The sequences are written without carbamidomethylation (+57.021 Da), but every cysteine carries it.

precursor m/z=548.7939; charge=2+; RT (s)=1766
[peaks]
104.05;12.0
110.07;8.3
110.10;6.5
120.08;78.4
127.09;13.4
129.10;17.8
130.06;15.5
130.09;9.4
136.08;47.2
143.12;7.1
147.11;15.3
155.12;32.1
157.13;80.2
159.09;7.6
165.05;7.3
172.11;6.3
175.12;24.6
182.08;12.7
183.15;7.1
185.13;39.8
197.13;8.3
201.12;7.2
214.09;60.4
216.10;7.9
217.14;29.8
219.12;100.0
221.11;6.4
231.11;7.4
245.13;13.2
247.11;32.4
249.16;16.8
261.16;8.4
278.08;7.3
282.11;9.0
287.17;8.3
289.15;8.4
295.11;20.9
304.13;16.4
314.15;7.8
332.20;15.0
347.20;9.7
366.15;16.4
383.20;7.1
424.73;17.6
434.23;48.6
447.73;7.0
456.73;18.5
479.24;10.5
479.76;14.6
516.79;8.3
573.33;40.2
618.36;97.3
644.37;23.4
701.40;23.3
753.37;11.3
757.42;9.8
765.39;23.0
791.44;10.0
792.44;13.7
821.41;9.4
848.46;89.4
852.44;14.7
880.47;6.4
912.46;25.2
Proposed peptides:
1. AIFM[Oxidation]AISATR - confident
Theoretical neutral mass: 1095.5747 Da
Matched intensity: 47%
Bond coverage: 7 of 9
Residues whose order the peaks leave open: A1-I2, A5-I6
Fragment annotation: {"y6+": 618.36, "y8-CH4SO+": 848.46, "a2+": 157.13, "immonium F": 120.08, "y4+": 434.23, "b2+": 185.13, "y8+": 912.46, "y1+": 175.12, "y7-CH4SO+": 701.40, "y7+": 765.39, "y8++": 456.73, "y8-CH4SO++": 424.73, "internal-FM[Oxidation]A": 366.15, "b3+": 332.20, "immonium M": 104.05, "y3+": 347.20, "b8+": 821.41, "parent-CH4SO++": 516.79, "y7++": 383.20, "y8-H2O++": 447.73}

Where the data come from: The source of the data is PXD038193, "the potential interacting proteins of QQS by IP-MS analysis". In terms of species, the sample is from Arabidopsis thaliana. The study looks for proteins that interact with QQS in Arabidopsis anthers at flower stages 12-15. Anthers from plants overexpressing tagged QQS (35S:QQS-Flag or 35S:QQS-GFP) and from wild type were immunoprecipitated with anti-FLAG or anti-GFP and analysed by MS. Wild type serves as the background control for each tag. Sample details: material: anthers; time: flower stage 12-15; genotype: wild type; extract: anti-FLAG immunoprecipitation. The proteins underwent trypsin digestion. Fragmentation: HCD; instrument: LTQ.